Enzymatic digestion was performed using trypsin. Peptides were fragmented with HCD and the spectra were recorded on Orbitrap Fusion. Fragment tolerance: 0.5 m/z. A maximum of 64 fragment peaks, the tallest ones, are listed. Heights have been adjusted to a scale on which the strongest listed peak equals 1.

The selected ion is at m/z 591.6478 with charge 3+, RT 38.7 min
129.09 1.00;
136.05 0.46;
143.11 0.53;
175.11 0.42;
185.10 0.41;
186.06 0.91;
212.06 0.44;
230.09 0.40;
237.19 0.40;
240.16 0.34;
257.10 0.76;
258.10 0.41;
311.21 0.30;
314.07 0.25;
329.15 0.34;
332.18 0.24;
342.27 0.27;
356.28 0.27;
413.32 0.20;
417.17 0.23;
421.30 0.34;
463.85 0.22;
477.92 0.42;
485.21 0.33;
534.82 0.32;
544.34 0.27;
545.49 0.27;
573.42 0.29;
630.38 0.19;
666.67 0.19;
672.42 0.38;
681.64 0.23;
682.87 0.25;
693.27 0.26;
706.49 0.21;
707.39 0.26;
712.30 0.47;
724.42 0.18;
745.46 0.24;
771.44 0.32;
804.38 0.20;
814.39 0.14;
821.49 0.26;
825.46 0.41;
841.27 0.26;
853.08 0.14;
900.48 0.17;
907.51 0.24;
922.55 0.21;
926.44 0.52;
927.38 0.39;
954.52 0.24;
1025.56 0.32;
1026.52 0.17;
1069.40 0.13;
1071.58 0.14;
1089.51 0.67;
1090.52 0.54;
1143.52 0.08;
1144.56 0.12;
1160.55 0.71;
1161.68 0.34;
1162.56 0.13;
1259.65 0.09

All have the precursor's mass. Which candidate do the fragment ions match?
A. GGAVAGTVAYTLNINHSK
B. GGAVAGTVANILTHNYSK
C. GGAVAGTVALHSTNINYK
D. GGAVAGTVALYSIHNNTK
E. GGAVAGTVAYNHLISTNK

A, namely GGAVAGTVAYTLNINHSK.

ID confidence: 0.99
Peak identities:
mz,ion
129.09,y1-H2O
136.05,imm Y
186.06,b3
356.28,b5
413.32,y7²⁺ or b6
463.85,y8²⁺
485.21,y4
545.49,y9²⁺
630.38,y11²⁺
712.30,y6
814.39,b17²⁺
825.46,y7
926.44,y8
927.38,y8 iso1
1089.51,y9
1090.52,y9 iso1
1143.52,y10-NH3
1160.55,y10
1161.68,y10 iso1
1259.65,y11